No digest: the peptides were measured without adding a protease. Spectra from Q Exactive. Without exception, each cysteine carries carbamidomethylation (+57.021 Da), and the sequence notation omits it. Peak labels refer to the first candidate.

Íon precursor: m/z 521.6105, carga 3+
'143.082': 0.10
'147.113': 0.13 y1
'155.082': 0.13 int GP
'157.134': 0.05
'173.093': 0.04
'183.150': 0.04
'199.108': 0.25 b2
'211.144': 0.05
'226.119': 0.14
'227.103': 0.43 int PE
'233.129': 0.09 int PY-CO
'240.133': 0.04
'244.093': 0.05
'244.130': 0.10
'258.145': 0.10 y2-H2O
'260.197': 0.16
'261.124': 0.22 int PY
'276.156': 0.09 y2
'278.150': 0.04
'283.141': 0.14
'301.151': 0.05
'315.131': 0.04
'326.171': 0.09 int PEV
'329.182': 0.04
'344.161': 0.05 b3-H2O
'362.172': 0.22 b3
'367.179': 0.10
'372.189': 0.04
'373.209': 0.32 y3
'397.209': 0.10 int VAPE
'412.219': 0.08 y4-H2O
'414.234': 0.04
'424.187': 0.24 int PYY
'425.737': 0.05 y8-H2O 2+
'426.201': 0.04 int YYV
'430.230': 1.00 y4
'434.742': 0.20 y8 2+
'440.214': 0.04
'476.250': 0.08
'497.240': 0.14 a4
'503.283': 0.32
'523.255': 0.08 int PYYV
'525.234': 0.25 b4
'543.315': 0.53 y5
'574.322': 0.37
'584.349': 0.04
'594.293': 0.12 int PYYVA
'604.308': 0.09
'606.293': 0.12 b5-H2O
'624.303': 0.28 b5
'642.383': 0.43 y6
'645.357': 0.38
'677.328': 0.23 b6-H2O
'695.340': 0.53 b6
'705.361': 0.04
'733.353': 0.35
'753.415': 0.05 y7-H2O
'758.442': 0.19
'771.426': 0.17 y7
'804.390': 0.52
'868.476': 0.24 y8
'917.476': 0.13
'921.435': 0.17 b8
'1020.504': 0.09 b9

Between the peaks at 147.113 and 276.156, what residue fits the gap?
The residue matching the gap of 129.043 is glutamate (E), residue mass 129.043.

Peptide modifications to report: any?
No modifications to list.

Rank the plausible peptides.
- TPYYVAPEVLGPEK (prob. 99%)

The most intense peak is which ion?
The annotation at m/z 430.230 is y4, which stands for the last 4 residues (GPEK), charge 1+.